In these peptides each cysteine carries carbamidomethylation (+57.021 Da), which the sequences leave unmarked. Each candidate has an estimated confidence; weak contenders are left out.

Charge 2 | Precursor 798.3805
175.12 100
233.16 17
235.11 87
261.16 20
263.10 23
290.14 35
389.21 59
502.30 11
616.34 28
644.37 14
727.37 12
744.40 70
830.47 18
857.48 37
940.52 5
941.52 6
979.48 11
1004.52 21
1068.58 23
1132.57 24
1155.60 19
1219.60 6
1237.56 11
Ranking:
#1 DFNSGAM[Oxidation]IQNIVDR	very strong
Formula: C66H106N20O24S
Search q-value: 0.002
Precursor neutral mass: 1594.746 Da
Assigned peaks: 175.12: y1, 235.11: a2, 263.10: b2, 290.14: y2, 389.21: y3, 502.30: y4, 616.34: y5, 727.37: y6-17, 744.40: y6, 857.48: y7, 940.52: y8-64, 941.52: y8-64 13C, 1004.52: y8, 1068.58: y10-64, 1132.57: y10, 1155.60: y11-64, 1219.60: y11

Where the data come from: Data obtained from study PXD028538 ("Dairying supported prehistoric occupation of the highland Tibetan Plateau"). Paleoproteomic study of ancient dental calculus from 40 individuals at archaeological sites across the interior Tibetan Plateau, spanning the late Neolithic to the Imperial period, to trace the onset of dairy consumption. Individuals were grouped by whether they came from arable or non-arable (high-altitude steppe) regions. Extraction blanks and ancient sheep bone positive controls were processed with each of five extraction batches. Sample details: extract: SP3 protein extraction, tryptic peptides. Peptides were produced with trypsin as the protease. Mass spectrometer used: Q Exactive.